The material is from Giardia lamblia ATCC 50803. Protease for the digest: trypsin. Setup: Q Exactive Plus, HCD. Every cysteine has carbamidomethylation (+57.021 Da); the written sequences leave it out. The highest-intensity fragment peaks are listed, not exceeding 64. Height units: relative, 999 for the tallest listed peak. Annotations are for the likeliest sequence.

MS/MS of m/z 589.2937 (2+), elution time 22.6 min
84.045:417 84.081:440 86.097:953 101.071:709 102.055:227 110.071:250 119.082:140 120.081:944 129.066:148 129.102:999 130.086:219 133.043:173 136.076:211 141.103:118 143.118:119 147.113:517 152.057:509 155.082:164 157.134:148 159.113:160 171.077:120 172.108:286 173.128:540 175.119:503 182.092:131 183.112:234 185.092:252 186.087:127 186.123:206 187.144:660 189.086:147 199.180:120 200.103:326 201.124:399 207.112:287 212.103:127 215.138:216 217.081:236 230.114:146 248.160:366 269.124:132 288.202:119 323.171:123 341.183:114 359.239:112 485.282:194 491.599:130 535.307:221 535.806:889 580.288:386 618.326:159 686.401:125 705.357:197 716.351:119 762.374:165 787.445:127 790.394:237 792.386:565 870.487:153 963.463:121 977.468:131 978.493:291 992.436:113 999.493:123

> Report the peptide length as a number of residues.
The peptide has 12 residues.

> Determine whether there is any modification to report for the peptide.
No modification to report.

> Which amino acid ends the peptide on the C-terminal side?
The residue is arginine (R).

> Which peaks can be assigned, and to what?
imm(Q-NH3) = 84.045 | imm(L/I) = 86.097 | a1 = 101.071 | a2 = 172.108 | y1 = 175.119 | b2-H2O = 182.092 | b2 = 200.103 | b3-H2O = 269.124 | y3 = 359.239 | prec-H2O 2+ = 580.288 | y6 = 618.326 | y7 = 705.357 | y8 = 792.386 | y10 = 978.493

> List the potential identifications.
QASVSSSGDIAR
Confidence in the match: 99%
Runners-up: none close

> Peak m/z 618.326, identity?
m/z: 618.326 | Ion: y6 | Description: the last 6 residues (SGDIAR), charge 1+